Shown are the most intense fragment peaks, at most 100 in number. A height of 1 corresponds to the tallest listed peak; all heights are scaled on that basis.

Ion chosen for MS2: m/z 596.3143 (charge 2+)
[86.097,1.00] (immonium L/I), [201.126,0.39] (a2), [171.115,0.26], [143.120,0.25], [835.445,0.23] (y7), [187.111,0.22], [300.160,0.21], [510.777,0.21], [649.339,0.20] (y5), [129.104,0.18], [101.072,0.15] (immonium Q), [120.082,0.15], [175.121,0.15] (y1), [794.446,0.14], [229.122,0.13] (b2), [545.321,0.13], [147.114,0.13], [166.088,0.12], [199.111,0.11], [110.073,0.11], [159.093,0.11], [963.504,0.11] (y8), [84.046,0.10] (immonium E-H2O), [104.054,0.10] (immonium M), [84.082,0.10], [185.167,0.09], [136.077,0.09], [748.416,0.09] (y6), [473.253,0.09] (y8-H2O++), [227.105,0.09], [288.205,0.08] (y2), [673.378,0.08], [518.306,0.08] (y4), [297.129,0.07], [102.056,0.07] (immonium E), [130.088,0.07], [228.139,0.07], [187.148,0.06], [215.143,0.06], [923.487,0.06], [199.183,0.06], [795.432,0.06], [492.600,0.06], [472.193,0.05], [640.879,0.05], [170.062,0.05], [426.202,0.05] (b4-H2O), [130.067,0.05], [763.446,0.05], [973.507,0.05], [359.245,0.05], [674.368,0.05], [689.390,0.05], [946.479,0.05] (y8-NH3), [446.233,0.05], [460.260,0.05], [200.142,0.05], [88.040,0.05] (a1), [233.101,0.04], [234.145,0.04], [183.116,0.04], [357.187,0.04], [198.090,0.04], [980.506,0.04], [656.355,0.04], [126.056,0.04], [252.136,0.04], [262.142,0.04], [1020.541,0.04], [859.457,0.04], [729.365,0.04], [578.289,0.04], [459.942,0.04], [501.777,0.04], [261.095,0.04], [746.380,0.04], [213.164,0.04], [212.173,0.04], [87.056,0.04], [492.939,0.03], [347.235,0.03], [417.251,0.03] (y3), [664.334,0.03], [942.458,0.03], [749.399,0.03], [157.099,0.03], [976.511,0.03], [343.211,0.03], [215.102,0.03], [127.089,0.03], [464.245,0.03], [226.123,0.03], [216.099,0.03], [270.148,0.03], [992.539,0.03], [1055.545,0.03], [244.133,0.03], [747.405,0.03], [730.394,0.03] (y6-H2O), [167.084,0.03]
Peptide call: DIQSVMTEIR
Certainty: near certain
Elemental formula: C49H86N14O18S; Calculated mass: 1190.5965 Da; Error: +14.7 ppm; Share of listed intensity explained: 37%; Cleavages seen: 8 of 9; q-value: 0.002; Protein match: Coatomer subunit beta (COPB1, P53618); Position in protein: 471-480; Organism: Homo sapiens; Residues whose order the peaks leave open: D1-I2

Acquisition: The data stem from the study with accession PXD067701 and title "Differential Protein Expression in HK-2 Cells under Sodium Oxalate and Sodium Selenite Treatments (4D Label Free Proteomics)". Derived from Homo sapiens. Sample conditions: strain: HK-2; material: cells. The proteins underwent trypsin digestion. Which instrument and fragmentation? Q Exactive and HCD.